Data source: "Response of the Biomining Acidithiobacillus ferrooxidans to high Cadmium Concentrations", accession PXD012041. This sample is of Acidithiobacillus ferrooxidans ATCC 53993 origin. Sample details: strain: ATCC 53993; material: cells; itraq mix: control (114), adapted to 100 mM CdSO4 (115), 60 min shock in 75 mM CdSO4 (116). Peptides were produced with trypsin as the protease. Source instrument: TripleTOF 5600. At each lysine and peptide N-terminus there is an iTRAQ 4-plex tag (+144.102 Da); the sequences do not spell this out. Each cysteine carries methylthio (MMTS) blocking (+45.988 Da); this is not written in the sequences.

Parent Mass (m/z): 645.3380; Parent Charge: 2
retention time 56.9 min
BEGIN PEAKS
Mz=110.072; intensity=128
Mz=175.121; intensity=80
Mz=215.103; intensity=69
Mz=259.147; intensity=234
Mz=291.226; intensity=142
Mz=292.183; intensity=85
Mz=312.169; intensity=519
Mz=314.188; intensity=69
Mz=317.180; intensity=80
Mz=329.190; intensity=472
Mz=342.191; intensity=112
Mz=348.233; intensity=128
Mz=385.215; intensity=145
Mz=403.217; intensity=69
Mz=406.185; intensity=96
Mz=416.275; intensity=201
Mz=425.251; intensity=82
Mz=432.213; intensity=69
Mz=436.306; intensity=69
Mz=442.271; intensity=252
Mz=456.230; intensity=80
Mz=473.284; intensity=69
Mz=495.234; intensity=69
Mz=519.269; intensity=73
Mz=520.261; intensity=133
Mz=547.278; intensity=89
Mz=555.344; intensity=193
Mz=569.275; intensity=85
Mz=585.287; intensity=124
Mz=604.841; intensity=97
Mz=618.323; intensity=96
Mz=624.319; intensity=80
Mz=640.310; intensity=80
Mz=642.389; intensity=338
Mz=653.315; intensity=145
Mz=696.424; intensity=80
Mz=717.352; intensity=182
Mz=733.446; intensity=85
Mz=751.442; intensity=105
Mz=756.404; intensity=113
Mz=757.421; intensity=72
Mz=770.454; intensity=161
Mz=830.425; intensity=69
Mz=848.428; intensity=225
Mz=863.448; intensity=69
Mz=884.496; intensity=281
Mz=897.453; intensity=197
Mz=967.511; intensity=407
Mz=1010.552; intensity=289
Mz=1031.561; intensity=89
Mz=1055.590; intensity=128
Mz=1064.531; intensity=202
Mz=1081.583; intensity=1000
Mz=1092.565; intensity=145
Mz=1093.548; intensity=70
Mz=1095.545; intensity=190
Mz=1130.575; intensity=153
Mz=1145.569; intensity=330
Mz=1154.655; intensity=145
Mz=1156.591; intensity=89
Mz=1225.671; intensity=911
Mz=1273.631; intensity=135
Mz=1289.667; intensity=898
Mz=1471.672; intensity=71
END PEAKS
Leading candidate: NM[Oxidation]NQSLLPGR, firm, 99%
Calculated monoisotopic mass: 1288.6680 Da; Error: -5.0 ppm; Explained intensity: 30%; Backbone bonds with an ion: 7 of 9; Protein: Major outer membrane protein 40 (omp40, Q9Z4J5); Protein positions: 160-169; Order not shown by the fragments: S5-L6, P8-G9
Ions assigned:
BEGIN PEAKS
Mz=110.072; intensity=128; assignment=unknown
Mz=175.121; intensity=80; assignment=y1
Mz=215.103; intensity=69; assignment=unknown
Mz=259.147; intensity=234; assignment=b1
Mz=291.226; intensity=142; assignment=unknown
Mz=292.183; intensity=85; assignment=unknown
Mz=312.169; intensity=519; assignment=y3-NH3
Mz=314.188; intensity=69; assignment=unknown
Mz=317.180; intensity=80; assignment=unknown
Mz=329.190; intensity=472; assignment=y3
Mz=342.191; intensity=112; assignment=unknown
Mz=348.233; intensity=128; assignment=unknown
Mz=385.215; intensity=145; assignment=unknown
Mz=403.217; intensity=69; assignment=unknown
Mz=406.185; intensity=96; assignment=b2
Mz=416.275; intensity=201; assignment=unknown
Mz=425.251; intensity=82; assignment=y4-NH3
Mz=432.213; intensity=69; assignment=unknown
Mz=436.306; intensity=69; assignment=unknown
Mz=442.271; intensity=252; assignment=y4
Mz=456.230; intensity=80; assignment=b3-CH4SO
Mz=473.284; intensity=69; assignment=unknown
Mz=495.234; intensity=69; assignment=unknown
Mz=519.269; intensity=73; assignment=unknown
Mz=520.261; intensity=133; assignment=unknown
Mz=547.278; intensity=89; assignment=unknown
Mz=555.344; intensity=193; assignment=unknown
Mz=569.275; intensity=85; assignment=unknown
Mz=585.287; intensity=124; assignment=unknown
Mz=604.841; intensity=97; assignment=unknown
Mz=618.323; intensity=96; assignment=unknown
Mz=624.319; intensity=80; assignment=unknown
Mz=640.310; intensity=80; assignment=unknown
Mz=642.389; intensity=338; assignment=y6
Mz=653.315; intensity=145; assignment=unknown
Mz=696.424; intensity=80; assignment=unknown
Mz=717.352; intensity=182; assignment=unknown
Mz=733.446; intensity=85; assignment=unknown
Mz=751.442; intensity=105; assignment=unknown
Mz=756.404; intensity=113; assignment=unknown
Mz=757.421; intensity=72; assignment=unknown
Mz=770.454; intensity=161; assignment=y7
Mz=830.425; intensity=69; assignment=unknown
Mz=848.428; intensity=225; assignment=unknown
Mz=863.448; intensity=69; assignment=unknown
Mz=884.496; intensity=281; assignment=y8
Mz=897.453; intensity=197; assignment=unknown
Mz=967.511; intensity=407; assignment=unknown
Mz=1010.552; intensity=289; assignment=unknown
Mz=1031.561; intensity=89; assignment=unknown
Mz=1055.590; intensity=128; assignment=unknown
Mz=1064.531; intensity=202; assignment=unknown
Mz=1081.583; intensity=1000; assignment=unknown
Mz=1092.565; intensity=145; assignment=unknown
Mz=1093.548; intensity=70; assignment=unknown
Mz=1095.545; intensity=190; assignment=unknown
Mz=1130.575; intensity=153; assignment=unknown
Mz=1145.569; intensity=330; assignment=unknown
Mz=1154.655; intensity=145; assignment=unknown
Mz=1156.591; intensity=89; assignment=unknown
Mz=1225.671; intensity=911; assignment=unknown
Mz=1273.631; intensity=135; assignment=unknown
Mz=1289.667; intensity=898; assignment=precursor
Mz=1471.672; intensity=71; assignment=unknown
END PEAKS